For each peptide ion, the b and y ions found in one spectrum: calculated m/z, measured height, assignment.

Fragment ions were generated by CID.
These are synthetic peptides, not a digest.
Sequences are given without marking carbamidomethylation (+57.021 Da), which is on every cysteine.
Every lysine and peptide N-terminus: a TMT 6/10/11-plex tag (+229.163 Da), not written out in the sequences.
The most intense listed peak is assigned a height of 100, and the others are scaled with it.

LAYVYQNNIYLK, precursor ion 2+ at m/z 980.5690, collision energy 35
    ion 343.254: 26 = b1
    ion 376.276: 47 = y1
    ion 414.291: 48 = b2
    ion 489.360: 32 = y2
    ion 577.355: 92 = b3
    ion 652.423: 64 = y3
    ion 676.423: 88 = b4
    ion 765.507: 22 = y4
    ion 809.446: 2 = y11(2+)
    ion 839.486: 52 = b5
    ion 879.550: 46 = y5
    ion 967.545: 26 = b6
    ion 993.593: 27 = y6
    ion 1081.588: 18 = b7
    ion 1121.652: 37 = y7
    ion 1195.631: 21 = b8
    ion 1284.715: 100 = y8
    ion 1308.715: 43 = b9
    ion 1383.783: 42 = y9
    ion 1471.778: 31 = b10
    ion 1546.847: 33 = y10
    ion 1584.862: 40 = b11
    ion 1617.884: 33 = y11

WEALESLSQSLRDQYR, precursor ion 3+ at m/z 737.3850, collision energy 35
    ion 338.182: 2 = y2
    ion 416.250: 5 = b1
    ion 466.241: 36 = y3
    ion 469.246: 2 = y7(2+)
    ion 533.275: 2 = y8(2+)
    ion 545.292: 12 = b2
    ion 576.791: 2 = y9(2+)
    ion 581.268: 7 = y4
    ion 616.329: 15 = b3
    ion 633.333: 2 = y10(2+)
    ion 676.849: 37 = y11(2+)
    ion 729.413: 9 = b4
    ion 797.913: 5 = y13(2+)
    ion 815.444: 11 = b12(2+)
    ion 833.431: 28 = y14(2+)
    ion 858.456: 21 = b5
    ion 872.957: 100 = b13(2+)
    ion 897.953: 18 = y15(2+)
    ion 937.485: 19 = y7
    ion 945.488: 12 = b6
    ion 1018.518: 26 = b15(2+)
    ion 1058.572: 3 = b7
    ion 1145.604: 3 = b8

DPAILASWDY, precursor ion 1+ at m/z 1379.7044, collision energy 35
    ion 442.250: 2 = b2
    ion 513.287: 15 = b3
    ion 626.371: 37 = b4
    ion 739.455: 42 = b5
    ion 754.341: 1 = y6
    ion 810.492: 48 = b6
    ion 867.425: 2 = y7
    ion 897.524: 30 = b7
    ion 1035.515: 18 = y9
    ion 1083.604: 9 = b8
    ion 1198.631: 100 = b9

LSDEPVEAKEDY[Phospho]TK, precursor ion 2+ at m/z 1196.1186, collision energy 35
    ion 343.254: 2 = b1
    ion 376.276: 10 = y1
    ion 430.286: 5 = b2
    ion 477.323: 4 = y2
    ion 545.313: 100 = b3
    ion 674.356: 36 = b4
    ion 696.862: 3 = y7(2+)
    ion 714.411: 1 = b9(2+)
    ion 720.353: 52 = y3
    ion 771.409: 5 = b5
    ion 778.932: 2 = b10(2+)
    ion 810.918: 6 = y9(2+)
    ion 835.380: 14 = y4
    ion 836.446: 11 = b11(2+)
    ion 859.444: 12 = y10(2+)
    ion 870.477: 14 = b6
    ion 923.966: 13 = y11(2+)
    ion 957.961: 1 = b12(2+)
    ion 964.423: 4 = y5
    ion 981.479: 9 = y12(2+)
    ion 999.520: 41 = b7
    ion 1008.484: 3 = b13(2+)
    ion 1024.995: 19 = y13(2+)
    ion 1070.557: 29 = b8
    ion 1321.681: 12 = y6
    ion 1392.718: 35 = y7
    ion 1427.815: 17 = b9
    ion 1521.760: 6 = y8
    ion 1556.857: 15 = b10
    ion 1620.829: 12 = y9
    ion 1671.884: 62 = b11
    ion 1717.881: 36 = y10
    ion 1846.924: 18 = y11
    ion 1914.914: 1 = b12
    ion 1961.951: 3 = y12

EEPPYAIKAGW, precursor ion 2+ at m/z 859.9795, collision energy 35
    ion 359.213: 23 = b1
    ion 488.255: 69 = b2
    ion 567.829: 2 = y8(2+)
    ion 585.308: 5 = b3
    ion 616.355: 19 = y9(2+)
    ion 680.877: 1 = y10(2+)
    ion 690.414: 17 = y4
    ion 693.905: 27 = b8(2+)
    ion 729.424: 19 = b9(2+)
    ion 757.935: 30 = b10(2+)
    ion 803.498: 11 = y5
    ion 845.424: 6 = b5
    ion 874.535: 7 = y6
    ion 916.461: 9 = b6
    ion 1029.545: 11 = b7
    ion 1037.598: 3 = y7
    ion 1134.651: 11 = y8
    ion 1231.704: 100 = y9
    ion 1360.746: 10 = y10

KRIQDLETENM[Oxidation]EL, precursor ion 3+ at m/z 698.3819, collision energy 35
    ion 408.180: 5 = y3
    ion 492.840: 5 = b4(2+)
    ion 522.223: 5 = y4
    ion 550.353: 24 = b5(2+)
    ion 606.895: 15 = b6(2+)
    ion 671.416: 100 = b7(2+)
    ion 721.940: 10 = b8(2+)
    ion 752.313: 5 = y6
    ion 786.461: 41 = b9(2+)
    ion 843.483: 98 = b10(2+)
    ion 917.001: 81 = b11(2+)
    ion 981.522: 29 = b12(2+)
    ion 994.440: 2 = y8

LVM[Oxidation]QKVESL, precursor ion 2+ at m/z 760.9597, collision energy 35
    ion 343.254: 32 = b1
    ion 442.323: 32 = b2
    ion 537.841: 29 = b5(2+)
    ion 587.375: 48 = b6(2+)
    ion 589.358: 8 = b3
    ion 651.896: 100 = b7(2+)
    ion 695.412: 72 = b8(2+)
    ion 717.417: 8 = b4
    ion 804.503: 13 = y5
    ion 932.561: 15 = y6
    ion 1074.675: 1 = b5
    ion 1079.597: 18 = y7
    ion 1178.665: 18 = y8
    ion 1302.786: 11 = b7

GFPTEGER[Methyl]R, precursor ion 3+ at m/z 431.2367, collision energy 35
    ion 173.121: 100 = y2(2+)
    ion 175.119: 23 = y1
    ion 237.643: 1 = y3(2+)
    ion 266.154: 98 = y4(2+)
    ion 287.192: 16 = b1
    ion 330.675: 7 = y5(2+)
    ion 345.236: 9 = y2
    ion 381.199: 2 = y6(2+)
    ion 434.260: 17 = b2
    ion 474.278: 3 = y3
    ion 503.259: 3 = y8(2+)
    ion 531.300: 19 = y4
    ion 559.296: 47 = b8(2+)
    ion 632.361: 12 = b4
    ion 660.342: 5 = y5
    ion 761.390: 34 = y6
    ion 818.425: 2 = b6
    ion 947.467: 38 = b7

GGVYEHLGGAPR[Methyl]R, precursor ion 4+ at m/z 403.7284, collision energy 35
    ion 175.119: 5 = y1
    ion 221.648: 3 = y3(2+)
    ion 285.677: 3 = y5(2+)
    ion 287.192: 1 = b1
    ion 293.175: 50 = y8(3+)
    ion 314.188: 74 = y6(2+)
    ion 336.190: 2 = y9(3+)
    ion 344.213: 4 = b2
    ion 370.730: 100 = y7(2+)
    ion 390.544: 13 = y10(3+)
    ion 423.567: 2 = y11(3+)
    ion 436.727: 50 = b6(2+)
    ion 439.259: 51 = y8(2+)
    ion 442.288: 6 = y3
    ion 443.282: 35 = b3
    ion 479.932: 8 = b12(3+)
    ion 493.269: 12 = b7(2+)
    ion 503.781: 23 = y9(2+)
    ion 521.780: 2 = b8(2+)
    ion 550.290: 4 = b9(2+)
    ion 585.312: 5 = y10(2+)
    ion 585.809: 8 = b10(2+)
    ion 606.345: 19 = b4
    ion 627.369: 2 = y6
    ion 735.387: 31 = b5
    ion 872.446: 1 = b6

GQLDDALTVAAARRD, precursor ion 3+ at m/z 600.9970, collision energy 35
    ion 287.192: 3 = b1
    ion 290.146: 5 = y2
    ion 330.183: 3 = y6(2+)
    ion 379.717: 8 = y7(2+)
    ion 415.250: 21 = b2
    ion 430.241: 11 = y8(2+)
    ion 486.783: 5 = y9(2+)
    ion 517.284: 3 = y4
    ion 528.334: 21 = b3
    ion 579.815: 53 = y11(2+)
    ion 588.321: 5 = y5
    ion 637.328: 8 = y12(2+)
    ion 643.361: 71 = b4
    ion 659.358: 5 = y6
    ion 693.870: 5 = y13(2+)
    ion 756.423: 26 = b13(2+)
    ion 757.900: 16 = y14(2+)
    ion 758.388: 100 = b5
    ion 829.425: 71 = b6
    ion 859.474: 3 = y8
    ion 942.509: 18 = b7
    ion 1043.557: 11 = b8

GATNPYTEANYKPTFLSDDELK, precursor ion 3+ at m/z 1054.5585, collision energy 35
    ion 358.229: 3 = b2
    ion 367.218: 1 = y4(2+)
    ion 376.276: 15 = y1
    ion 459.276: 7 = b3
    ion 489.360: 14 = y2
    ion 573.319: 22 = b4
    ion 618.402: 25 = y3
    ion 648.848: 1 = y9(2+)
    ion 670.372: 3 = b5
    ion 697.374: 3 = y10(2+)
    ion 733.429: 25 = y4
    ion 833.435: 7 = b6
    ion 848.456: 5 = y5
    ion 876.003: 21 = y11(2+)
    ion 884.967: 100 = b12(2+)
    ion 933.494: 4 = b13(2+)
    ion 934.483: 7 = b7
    ion 935.488: 18 = y6
    ion 957.535: 15 = y12(2+)
    ion 984.017: 7 = b14(2+)
    ion 1014.556: 17 = y13(2+)
    ion 1057.552: 2 = b15(2+)
    ion 1063.526: 4 = b8
    ion 1114.094: 23 = b16(2+)
    ion 1134.563: 10 = b9
    ion 1157.610: 6 = b17(2+)
    ion 1195.641: 4 = y8
    ion 1215.123: 5 = b18(2+)
    ion 1246.652: 3 = y17(2+)
    ion 1248.606: 8 = b10
    ion 1272.637: 45 = b19(2+)
    ion 1295.178: 27 = y18(2+)
    ion 1296.688: 22 = y9
    ion 1337.158: 18 = b20(2+)
    ion 1352.200: 9 = y19(2+)
    ion 1393.741: 53 = y10
    ion 1402.723: 7 = y20(2+)
    ion 1411.669: 12 = b11
    ion 1438.242: 2 = y21(2+)
    ion 1750.999: 2 = y11
    ion 1768.927: 4 = b12

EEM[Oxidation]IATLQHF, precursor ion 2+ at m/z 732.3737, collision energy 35
    ion 303.145: 35 = y2
    ion 359.213: 4 = b1
    ion 415.232: 3 = y7(2+)
    ion 431.204: 5 = y3
    ion 488.255: 5 = b2
    ion 544.288: 7 = y4
    ion 635.291: 30 = b3
    ion 645.336: 11 = y5
    ion 649.834: 88 = b9(2+)
    ion 716.373: 11 = y6
    ion 748.375: 11 = b4
    ion 819.412: 22 = b5
    ion 829.457: 1 = y7
    ion 920.460: 23 = b6
    ion 976.492: 3 = y8
    ion 1033.544: 30 = b7
    ion 1105.535: 1 = y9
    ion 1161.602: 100 = b8

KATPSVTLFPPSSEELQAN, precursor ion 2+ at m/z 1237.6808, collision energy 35
    ion 587.428: 3 = b1
    ion 658.465: 3 = b2
    ion 702.437: 2 = b9(2+)
    ion 759.513: 7 = b3
    ion 943.598: 2 = b5
    ion 951.043: 1 = b14(2+)
    ion 974.443: 2 = y9
    ion 1015.564: 5 = b15(2+)
    ion 1042.666: 9 = b6
    ion 1071.495: 66 = y10
    ion 1072.106: 29 = b16(2+)
    ion 1136.135: 13 = b17(2+)
    ion 1143.714: 7 = b7
    ion 1171.654: 6 = b18(2+)
    ion 1218.564: 2 = y11
    ion 1256.798: 16 = b8
    ion 1403.866: 100 = b9
    ion 1432.695: 1 = y13
    ion 1500.919: 1 = b10
    ion 1685.004: 1 = b12
    ion 1715.849: 2 = y16